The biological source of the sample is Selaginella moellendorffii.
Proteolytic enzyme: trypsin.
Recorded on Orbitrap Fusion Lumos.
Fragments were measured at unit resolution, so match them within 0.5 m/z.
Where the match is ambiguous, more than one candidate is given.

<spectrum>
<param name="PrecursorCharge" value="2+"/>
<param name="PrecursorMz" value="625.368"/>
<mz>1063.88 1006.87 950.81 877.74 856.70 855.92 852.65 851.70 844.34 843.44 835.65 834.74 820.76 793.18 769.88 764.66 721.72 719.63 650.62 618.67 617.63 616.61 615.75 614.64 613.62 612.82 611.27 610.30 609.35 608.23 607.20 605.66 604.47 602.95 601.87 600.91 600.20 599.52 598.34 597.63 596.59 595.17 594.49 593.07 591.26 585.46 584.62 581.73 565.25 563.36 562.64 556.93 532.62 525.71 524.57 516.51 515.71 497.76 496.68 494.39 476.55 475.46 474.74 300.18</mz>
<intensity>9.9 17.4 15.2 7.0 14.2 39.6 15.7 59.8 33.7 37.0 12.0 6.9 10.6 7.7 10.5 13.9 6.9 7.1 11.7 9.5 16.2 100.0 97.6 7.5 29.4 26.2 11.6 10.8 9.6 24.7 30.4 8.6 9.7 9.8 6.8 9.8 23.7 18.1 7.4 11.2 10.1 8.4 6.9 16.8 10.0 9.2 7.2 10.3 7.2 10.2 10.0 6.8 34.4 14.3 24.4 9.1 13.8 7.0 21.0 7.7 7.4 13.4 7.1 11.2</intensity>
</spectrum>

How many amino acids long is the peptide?
Residue count: 12.

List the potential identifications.
SVLVSNGVIHPK
ID confidence: 99%

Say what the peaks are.
494.39,y4
532.62,y10(2+)
616.61,parent-H2O(2+)
650.62,y6
764.66,y7
834.74,y8-NH3
851.70,y8
950.81,y9
1006.87,b10
1063.88,y10